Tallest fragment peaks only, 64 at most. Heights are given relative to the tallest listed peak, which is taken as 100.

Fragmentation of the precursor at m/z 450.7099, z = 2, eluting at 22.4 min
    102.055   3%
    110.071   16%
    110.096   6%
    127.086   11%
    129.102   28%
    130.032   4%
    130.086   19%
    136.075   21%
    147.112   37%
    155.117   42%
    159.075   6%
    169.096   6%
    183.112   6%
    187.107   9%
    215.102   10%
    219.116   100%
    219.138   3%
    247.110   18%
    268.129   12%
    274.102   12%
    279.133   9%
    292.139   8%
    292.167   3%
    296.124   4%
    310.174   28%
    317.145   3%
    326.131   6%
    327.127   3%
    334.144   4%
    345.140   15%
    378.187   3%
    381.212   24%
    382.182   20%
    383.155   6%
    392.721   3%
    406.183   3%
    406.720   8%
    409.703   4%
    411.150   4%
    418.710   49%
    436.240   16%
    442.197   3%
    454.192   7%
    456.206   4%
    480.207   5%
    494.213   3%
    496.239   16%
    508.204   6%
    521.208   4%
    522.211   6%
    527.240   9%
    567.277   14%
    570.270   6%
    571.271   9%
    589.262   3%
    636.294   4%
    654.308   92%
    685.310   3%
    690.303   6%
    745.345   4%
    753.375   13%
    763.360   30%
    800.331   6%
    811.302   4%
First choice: M(ox)VSADAYK - very strong
Chemical formula: C38H61N9O14S; Monoisotopic mass: 899.4059 Da; Error: -0.7 ppm; Backbone bonds with an ion: 7 of 7; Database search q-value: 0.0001; Protein match: 2',3'-cyclic-nucleotide 3'-phosphodiesterase (CNP, P09543); Location: 80-87; Measured neutral mass: 899.405 Da; Residues the ladder does not order: none
Fragment assignments:
- 129.102: y1-H2O+
- 130.086: y1-NH3+
- 136.075: immonium Y
- 147.112: y1+
- 159.075: int SA
- 169.096: int VS-H2O
- 183.112: b2-CH4SO+
- 187.107: int VS
- 219.116: a2+
- 247.110: b2+
- 274.102: int SAD
- 292.167: y2-H2O+
- 310.174: y2+
- 334.144: b3+
- 345.140: int SADA
- 381.212: y3+
- 418.710: parent-CH4SO++
- 442.197: parent-NH3++
- 456.206: b5-CH4SO+
- 496.239: y4+
- 567.277: y5+
- 636.294: y6-H2O+
- 654.308: y6+
- 690.303: b7-CH4SO+
- 753.375: y7+

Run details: Taxon: Homo sapiens. Sample details: material: brain; extract: sarkosyl-insoluble fraction; method: label-free LC-MS/MS, Q Exactive Plus. Digestion was done with trypsin. Fragmentation type: HCD.